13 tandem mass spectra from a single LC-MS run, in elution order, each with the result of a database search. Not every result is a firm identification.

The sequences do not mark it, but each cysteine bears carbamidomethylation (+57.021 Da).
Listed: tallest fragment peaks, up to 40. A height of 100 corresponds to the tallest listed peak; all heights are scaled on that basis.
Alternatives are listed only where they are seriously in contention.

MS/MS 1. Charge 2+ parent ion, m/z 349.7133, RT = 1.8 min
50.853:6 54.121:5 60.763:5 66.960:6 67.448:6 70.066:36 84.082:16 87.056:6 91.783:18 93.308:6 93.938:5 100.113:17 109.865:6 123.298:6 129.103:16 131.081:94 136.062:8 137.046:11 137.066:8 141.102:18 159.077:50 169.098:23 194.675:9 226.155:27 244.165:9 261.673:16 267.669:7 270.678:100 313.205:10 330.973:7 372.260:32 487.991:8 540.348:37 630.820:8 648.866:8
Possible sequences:
* SAPAPKK - 25%
Explained peaks: y5++ at 270.678, a2+ at 131.081, b2+ at 159.077, y5+ at 540.348, Imm-P at 70.066, y3+ at 372.260, int(PK) at 226.155, int(AP) at 169.098, int(AP-CO) at 141.102, Imm-K-NH3 at 84.082, y1-H2O+ at 129.103

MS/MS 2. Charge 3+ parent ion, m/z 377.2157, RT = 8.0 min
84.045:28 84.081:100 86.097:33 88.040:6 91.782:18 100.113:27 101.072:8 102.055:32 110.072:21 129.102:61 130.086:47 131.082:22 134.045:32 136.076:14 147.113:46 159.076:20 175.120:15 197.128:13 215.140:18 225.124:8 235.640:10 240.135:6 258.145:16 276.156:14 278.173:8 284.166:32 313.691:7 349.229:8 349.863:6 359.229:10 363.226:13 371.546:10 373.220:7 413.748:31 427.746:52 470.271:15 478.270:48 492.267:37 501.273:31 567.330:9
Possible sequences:
* RIERAVEEK - 99%
Explained peaks: Imm-K-NH3 at 84.081, y1-H2O+ at 129.102, b7++ at 427.746, y8-H2O++ at 478.270, y1-NH3+ at 130.086, y1+ at 147.113, b8++ at 492.267, Imm-L/I at 86.097, Imm-E at 102.055, Imm-E-H2O at 84.045, y2-H2O+ at 258.145, int(IERA) at 470.271, y2+ at 276.156, b6++ at 363.226, b4++ at 278.173, b5++ at 313.691

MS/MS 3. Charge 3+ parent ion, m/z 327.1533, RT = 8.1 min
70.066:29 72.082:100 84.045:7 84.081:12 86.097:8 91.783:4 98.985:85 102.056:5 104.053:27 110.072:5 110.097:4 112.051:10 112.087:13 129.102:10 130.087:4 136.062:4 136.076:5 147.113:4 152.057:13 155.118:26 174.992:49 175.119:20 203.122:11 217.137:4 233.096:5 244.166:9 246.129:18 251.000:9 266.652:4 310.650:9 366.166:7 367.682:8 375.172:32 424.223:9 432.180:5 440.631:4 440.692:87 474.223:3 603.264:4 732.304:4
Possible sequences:
* VMEECRR - 99%
Explained peaks: Imm-V at 72.082, y6++ at 440.692, y5++ at 375.172, Imm-M at 104.053, y1+ at 175.119, y3++ at 246.129, Imm-R-NH3 at 112.087, a2+ at 203.122, y4++ at 310.650, Imm-E-H2O at 84.045, y5-H2O++ at 366.166, Imm-E at 102.056, y6-NH3++ at 432.180, y5-NH3+ at 732.304, y4-NH3+ at 603.264, y3-NH3+ at 474.223

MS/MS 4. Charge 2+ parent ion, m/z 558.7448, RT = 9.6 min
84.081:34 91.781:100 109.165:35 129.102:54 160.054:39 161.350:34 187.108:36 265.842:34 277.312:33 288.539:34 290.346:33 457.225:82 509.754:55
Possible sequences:
* SVQTCFCSK - 60%
Explained peaks: y1-H2O+ at 129.102, b2+ at 187.108, Imm-K-NH3 at 84.081

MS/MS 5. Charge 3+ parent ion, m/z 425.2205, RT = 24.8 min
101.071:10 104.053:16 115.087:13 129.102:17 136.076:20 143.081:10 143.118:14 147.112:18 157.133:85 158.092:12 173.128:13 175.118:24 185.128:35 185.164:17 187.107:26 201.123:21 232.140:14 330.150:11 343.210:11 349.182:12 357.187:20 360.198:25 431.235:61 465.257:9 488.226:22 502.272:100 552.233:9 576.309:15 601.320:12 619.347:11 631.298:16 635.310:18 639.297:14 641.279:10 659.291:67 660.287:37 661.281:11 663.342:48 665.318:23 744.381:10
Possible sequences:
* RAEMNGLAAQGR - 99%
Explained peaks: y5+ at 502.272, int(LA-CO) at 157.133, b6+ at 659.291, y4+ at 431.235, int(LA) at 185.128, y3+ at 360.198, y1+ at 175.118, b4+ at 488.226, b3+ at 357.187, a6+ at 631.298, Imm-M at 104.053, y2+ at 232.140, int(AA-CO) at 115.087, y1-NH3+ at 158.092, b6++ at 330.150, Imm-Q at 101.071, int(AA) at 143.081, b6-H2O+ at 641.279

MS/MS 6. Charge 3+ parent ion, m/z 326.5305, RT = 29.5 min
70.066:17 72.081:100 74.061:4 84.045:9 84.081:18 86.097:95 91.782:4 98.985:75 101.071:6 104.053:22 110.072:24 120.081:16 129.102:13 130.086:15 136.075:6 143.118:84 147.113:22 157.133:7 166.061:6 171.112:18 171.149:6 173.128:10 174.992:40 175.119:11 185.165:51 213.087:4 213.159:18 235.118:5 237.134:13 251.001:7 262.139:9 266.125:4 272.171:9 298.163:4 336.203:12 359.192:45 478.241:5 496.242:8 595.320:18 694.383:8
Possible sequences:
* AVLVVHPDK - 99%
Explained peaks: Imm-V at 72.081, Imm-L/I at 86.097, a2+ at 143.118, int(VL-CO) at 185.165, y3+ at 359.192, Imm-H at 110.072, y1+ at 147.113, b2+ at 171.112, int(VL) at 213.159, Imm-K-NH3 at 84.081, y5+ at 595.320, Imm-P at 70.066, y1-NH3+ at 130.086, y1-H2O+ at 129.102, int(VH) at 237.134, int(VVH) at 336.203, y2+ at 262.139, y6+ at 694.383, y4-H2O+ at 478.241, int(HP) at 235.118, y5++ at 298.163, int(PD) at 213.087, y1++ at 74.061

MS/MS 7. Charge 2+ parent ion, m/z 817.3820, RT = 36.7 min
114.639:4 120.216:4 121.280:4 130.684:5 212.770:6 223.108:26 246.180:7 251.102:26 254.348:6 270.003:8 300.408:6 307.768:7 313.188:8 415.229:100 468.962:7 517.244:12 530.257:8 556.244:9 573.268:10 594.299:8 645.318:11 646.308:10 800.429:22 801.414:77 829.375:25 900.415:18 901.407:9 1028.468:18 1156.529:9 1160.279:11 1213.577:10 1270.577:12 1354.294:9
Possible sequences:
* SYLGGGAGAAGGGGADPGNK - 90%
Explained peaks: y4+ at 415.229, b2+ at 251.102, a2+ at 223.108, y10+ at 829.375, y13+ at 1028.468, y11+ at 900.415, y17+ at 1270.577, b6-H2O+ at 517.244, b12-H2O+ at 901.407, y15+ at 1156.529, y5+ at 530.257

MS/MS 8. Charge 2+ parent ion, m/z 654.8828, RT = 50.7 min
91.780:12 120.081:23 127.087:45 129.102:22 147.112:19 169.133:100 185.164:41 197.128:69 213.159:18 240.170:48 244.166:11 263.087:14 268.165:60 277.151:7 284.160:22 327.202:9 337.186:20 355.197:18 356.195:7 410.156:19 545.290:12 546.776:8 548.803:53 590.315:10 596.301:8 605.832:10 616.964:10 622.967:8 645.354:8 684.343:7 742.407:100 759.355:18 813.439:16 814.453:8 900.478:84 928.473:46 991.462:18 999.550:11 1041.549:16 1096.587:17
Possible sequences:
* VIPVSAPPVSSQK - 99%
Explained peaks: y7+ at 742.407, y9+ at 900.478, y11++ at 548.803, a2+ at 185.164, y1-H2O+ at 129.102, int(PVS) at 284.160, y1+ at 147.112, int(PVSA) at 355.197, b2+ at 213.159, y11+ at 1096.587, y8+ at 813.439, y10+ at 999.550, y6+ at 645.354, int(PPVSSQ) at 596.301

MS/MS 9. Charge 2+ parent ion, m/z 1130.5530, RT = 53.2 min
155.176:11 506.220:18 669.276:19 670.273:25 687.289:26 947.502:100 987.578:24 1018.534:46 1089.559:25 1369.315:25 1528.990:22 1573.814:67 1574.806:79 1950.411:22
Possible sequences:
* GSELGNEPASQTAAPSTTSEVVK - 60%
Explained peaks: y9+ at 947.502, y16+ isotope at 1574.806, y16+ at 1573.814, y10+ at 1018.534, b7+ at 687.289, b7-NH3+ at 670.273, y11+ at 1089.559, b7-H2O+ at 669.276

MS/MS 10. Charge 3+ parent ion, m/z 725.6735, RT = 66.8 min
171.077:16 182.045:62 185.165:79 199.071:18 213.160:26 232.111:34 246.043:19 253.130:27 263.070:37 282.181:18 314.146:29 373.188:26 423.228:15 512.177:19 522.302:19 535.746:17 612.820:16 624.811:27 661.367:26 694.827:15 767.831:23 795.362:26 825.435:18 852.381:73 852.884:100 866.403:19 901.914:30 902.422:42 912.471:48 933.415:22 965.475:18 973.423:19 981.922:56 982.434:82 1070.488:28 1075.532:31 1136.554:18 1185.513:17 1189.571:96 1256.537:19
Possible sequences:
* VICVGLNYADHCQEQNVR - 90%
Explained peaks: y14++ isotope at 852.884, a2+ at 185.165, y14++ at 852.381, y16++ at 981.922, y15++ isotope at 902.422, y15++ at 901.914, y8+ at 1070.488, b3+ at 373.188, b2+ at 213.160, y7+ at 933.415, y16-NH3++ at 973.423, y10+ at 1256.537, y8++ at 535.746, y9+ at 1185.513

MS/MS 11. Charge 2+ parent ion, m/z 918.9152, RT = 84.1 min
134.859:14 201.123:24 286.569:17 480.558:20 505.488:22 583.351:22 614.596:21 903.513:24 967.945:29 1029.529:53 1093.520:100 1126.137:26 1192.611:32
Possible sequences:
* EVEGDDVPESIMLEM[Oxidation]K - 30%
* EVEGDDVPESIM[Oxidation]LEMK - 30%
Explained peaks, taking the likeliest candidate: y9+ at 1093.520, y9-CH4SO+ at 1029.529, y10+ at 1192.611, a2+ at 201.123

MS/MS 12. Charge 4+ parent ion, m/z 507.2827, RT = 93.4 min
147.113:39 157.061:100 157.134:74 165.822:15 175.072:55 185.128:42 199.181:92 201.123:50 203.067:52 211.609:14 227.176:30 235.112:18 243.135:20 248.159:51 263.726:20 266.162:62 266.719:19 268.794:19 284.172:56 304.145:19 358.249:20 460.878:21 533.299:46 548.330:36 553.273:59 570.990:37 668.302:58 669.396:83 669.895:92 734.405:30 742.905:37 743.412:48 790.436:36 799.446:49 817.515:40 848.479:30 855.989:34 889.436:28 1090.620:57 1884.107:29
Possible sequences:
* SDILLSLRPLHIDGPDHK - 90%
Explained peaks: y2-H2O+ at 266.162, y5+ at 553.273, y6+ at 668.302, y2+ at 284.172, a2+ at 175.072, b2+ at 203.067, y14++ at 799.446, y13++ isotope at 743.412, y14+++ at 533.299, y1+ at 147.113, y13++ at 742.905, y15+++ at 570.990, y14-H2O++ at 790.436, y15++ at 855.989

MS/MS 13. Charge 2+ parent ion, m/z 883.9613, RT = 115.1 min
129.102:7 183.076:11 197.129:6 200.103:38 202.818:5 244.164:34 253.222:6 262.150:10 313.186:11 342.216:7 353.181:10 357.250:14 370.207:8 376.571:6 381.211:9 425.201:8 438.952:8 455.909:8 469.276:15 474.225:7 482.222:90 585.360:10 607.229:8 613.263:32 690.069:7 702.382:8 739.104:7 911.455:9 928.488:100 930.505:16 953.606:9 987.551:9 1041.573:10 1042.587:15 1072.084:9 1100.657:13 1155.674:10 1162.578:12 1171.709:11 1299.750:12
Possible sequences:
* [Gln->pyro-Glu]-QLEAGMLIPPFIPDSR - 90%
Explained peaks: y8+ at 928.488, b5+ at 482.222, b6+ at 613.263, y2+ at 262.150, y9+ at 1041.573, y8-NH3+ at 911.455, b4+ at 425.201, y4+ at 474.225, a2+ at 197.129

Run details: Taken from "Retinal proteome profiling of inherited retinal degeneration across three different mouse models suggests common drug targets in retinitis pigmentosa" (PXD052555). Taxon: Mus musculus. Experimental condition: material: retina; genotype: wild type; health: healthy; time: postnatal day 38; setting: dark rearing to postnatal day 28, then cyclic light rearing for 9 days; sex: male. The proteins underwent trypsin digestion. The measurements used Q Exactive as the mass spectrometer and HCD for fragmentation.